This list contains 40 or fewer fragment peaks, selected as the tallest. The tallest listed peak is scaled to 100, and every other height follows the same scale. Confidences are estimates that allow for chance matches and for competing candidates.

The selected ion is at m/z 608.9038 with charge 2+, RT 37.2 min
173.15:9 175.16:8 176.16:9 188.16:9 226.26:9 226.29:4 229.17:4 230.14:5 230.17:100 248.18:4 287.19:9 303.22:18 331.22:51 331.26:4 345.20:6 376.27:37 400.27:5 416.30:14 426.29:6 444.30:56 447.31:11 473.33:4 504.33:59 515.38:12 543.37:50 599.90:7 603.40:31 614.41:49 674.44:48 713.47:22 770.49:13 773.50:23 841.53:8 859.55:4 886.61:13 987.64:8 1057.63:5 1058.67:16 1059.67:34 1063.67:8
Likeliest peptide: [TMT6plex]-TLVAVGAK[TMT6plex], 0.99
Formula: C50[13C]8H103N11[15N]2O14
Theoretical neutral mass: 1215.7957 Da
Explained intensity: 78%
Cleavages seen: 7 of 7
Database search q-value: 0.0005
From protein: WD repeat-containing protein 76 (WDR76, Q9H967)
Residues: 328-335
Taxon: Homo sapiens
Peaks accounted for: whole tag = 230.17, a1 = 303.22, b1 = 331.22, y1 = 376.27, a2 = 416.30, b2-H2O = 426.29, b2 = 444.30, y2 = 447.31, y3 = 504.33, a3 = 515.38, b3 = 543.37, precursor-H2O^2 = 599.90, y4 = 603.40, b4 = 614.41, y5 = 674.44, b5 = 713.47, b6 = 770.49, y6 = 773.50, b7 = 841.53

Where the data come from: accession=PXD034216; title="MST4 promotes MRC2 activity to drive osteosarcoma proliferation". Organism of origin: Homo sapiens. Conditions of this sample: strain: SaOS-2; material: osteosarcoma cells; tmt mix: MST4 overexpression and empty vector control, three replicates each. Protease: trypsin. Spectra were recorded on Orbitrap Fusion using HCD fragmentation.